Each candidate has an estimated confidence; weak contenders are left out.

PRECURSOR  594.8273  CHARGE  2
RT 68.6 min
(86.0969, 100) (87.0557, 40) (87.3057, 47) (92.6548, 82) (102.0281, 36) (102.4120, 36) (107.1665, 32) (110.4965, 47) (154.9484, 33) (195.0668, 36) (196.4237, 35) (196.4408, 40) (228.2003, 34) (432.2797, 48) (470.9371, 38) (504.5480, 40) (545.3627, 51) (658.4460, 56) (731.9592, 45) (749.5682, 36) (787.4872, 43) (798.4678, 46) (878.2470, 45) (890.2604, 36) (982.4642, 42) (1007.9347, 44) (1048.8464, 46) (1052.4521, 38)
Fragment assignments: y4 432.2797; y5 +L 545.3627; y6 +I 658.4460; y7 +E 787.4872; immonium L/I 86.0969; immonium N 87.0557
Sequences that fit: {"ASNEEILTALK": "strong"}
Monoisotopic mass: 1187.6398 Da
Matched intensity: 27%
Bonds covered: 4 of 10
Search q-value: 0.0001
Species: Sparus aurata
Precursor neutral mass: 1187.640 Da

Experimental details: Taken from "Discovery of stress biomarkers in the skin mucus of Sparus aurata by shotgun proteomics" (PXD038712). The sample was taken from Sparus aurata. Recorded for this sample: material: skin mucus; treatment: hypoxia. Digestion was done with trypsin. Spectrometer: Q Exactive.